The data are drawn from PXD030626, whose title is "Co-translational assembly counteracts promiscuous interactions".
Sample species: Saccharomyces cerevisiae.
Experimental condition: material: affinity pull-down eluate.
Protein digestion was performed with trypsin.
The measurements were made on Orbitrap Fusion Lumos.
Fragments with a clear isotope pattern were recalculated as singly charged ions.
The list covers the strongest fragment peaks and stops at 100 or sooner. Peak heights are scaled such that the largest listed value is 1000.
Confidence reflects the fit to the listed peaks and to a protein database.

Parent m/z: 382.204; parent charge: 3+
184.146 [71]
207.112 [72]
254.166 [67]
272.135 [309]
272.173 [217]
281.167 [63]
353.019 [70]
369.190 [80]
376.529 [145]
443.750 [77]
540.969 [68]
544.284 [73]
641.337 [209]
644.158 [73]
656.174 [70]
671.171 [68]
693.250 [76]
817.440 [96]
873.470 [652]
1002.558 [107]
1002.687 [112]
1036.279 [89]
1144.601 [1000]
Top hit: RDPNSFRPR (90%)
Calculated monoisotopic mass: 1143.5897 Da | Share of listed intensity explained: 62% | From protein: Translation initiation factor RLI1 (RLI1, Q03195) | Taxon: Saccharomyces cerevisiae | Residues whose order the peaks leave open: R1-D2, N4-R7, P8-R9
Assignments: 272.17 (y2) | 873.47 (y7) | 272.14 (b2) | 369.19 (b3) | 376.53 (precursor-NH3³⁺) | 1144.60 (precursor)